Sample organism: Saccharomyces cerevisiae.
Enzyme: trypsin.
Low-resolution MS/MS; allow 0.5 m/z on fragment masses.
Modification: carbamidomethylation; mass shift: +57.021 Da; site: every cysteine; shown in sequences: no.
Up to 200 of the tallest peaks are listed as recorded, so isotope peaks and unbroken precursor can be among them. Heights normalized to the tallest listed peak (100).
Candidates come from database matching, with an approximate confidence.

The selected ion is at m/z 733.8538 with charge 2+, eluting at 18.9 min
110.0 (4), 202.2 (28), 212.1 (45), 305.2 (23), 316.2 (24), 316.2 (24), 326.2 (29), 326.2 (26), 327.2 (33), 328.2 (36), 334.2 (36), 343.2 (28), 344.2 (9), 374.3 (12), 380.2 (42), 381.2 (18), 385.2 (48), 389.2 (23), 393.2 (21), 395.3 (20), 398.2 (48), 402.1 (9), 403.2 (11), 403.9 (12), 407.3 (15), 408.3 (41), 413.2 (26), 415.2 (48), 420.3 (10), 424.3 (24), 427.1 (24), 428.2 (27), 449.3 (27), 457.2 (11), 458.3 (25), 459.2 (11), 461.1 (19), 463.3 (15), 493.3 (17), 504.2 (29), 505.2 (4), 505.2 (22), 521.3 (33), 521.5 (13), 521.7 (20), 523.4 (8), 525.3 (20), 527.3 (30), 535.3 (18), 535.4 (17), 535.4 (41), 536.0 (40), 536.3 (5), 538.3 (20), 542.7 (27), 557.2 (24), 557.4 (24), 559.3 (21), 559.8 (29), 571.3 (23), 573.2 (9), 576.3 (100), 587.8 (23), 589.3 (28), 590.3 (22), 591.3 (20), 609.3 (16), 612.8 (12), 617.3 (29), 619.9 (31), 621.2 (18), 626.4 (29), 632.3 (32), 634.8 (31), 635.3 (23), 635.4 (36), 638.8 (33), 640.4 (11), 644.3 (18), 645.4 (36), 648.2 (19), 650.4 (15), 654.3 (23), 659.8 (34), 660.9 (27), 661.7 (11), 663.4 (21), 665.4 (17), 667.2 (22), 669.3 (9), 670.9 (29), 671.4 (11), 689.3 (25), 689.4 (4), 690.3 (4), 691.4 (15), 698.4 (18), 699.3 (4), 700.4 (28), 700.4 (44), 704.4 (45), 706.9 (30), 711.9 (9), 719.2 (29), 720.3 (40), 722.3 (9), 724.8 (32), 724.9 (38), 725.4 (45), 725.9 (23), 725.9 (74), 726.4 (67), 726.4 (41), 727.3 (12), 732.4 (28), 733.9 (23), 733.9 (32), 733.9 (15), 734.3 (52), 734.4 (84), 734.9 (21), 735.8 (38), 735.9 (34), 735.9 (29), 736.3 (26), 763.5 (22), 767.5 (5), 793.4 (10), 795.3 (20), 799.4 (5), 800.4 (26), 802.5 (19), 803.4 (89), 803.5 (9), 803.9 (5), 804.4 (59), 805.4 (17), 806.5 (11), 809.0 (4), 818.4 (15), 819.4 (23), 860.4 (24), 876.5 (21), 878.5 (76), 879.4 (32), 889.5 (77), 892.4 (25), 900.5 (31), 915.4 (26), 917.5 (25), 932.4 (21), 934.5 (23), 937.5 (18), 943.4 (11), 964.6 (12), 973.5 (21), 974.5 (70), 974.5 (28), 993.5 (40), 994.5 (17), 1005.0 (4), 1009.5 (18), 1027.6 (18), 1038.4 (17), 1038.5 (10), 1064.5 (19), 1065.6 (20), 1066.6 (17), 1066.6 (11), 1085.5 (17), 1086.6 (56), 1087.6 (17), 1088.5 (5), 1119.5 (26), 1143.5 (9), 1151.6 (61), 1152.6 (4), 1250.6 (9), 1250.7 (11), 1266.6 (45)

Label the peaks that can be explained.
316.2 (b3), 385.2 (b4-H2O), 403.2 (b4), 407.3 (y3), 535.4 (y4), 571.3 (b6-H2O), 576.3 (y10^2), 589.3 (b6), 650.4 (y5), 704.4 (b7), 724.9 (precursor-H2O^2), 763.5 (y6), 799.4 (b8-H2O), 878.5 (y7), 879.4 (y7 iso1), 932.4 (b9), 993.5 (y8), 994.5 (y8 iso1), 1064.5 (y9), 1151.6 (y10), 1152.6 (y10 iso1), 1266.6 (y11)

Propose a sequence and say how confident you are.
SIDSADDLDQFIK [99%]

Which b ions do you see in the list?
b3, b4, b6, b7 and b9.

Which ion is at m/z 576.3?
Ion y10^2 is the peak at m/z 576.3: the last 10 residues (SADDLDQFIK), charge 2+.

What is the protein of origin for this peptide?
Protein SRN2 (SRN2, Q99176), residues 174 to 186.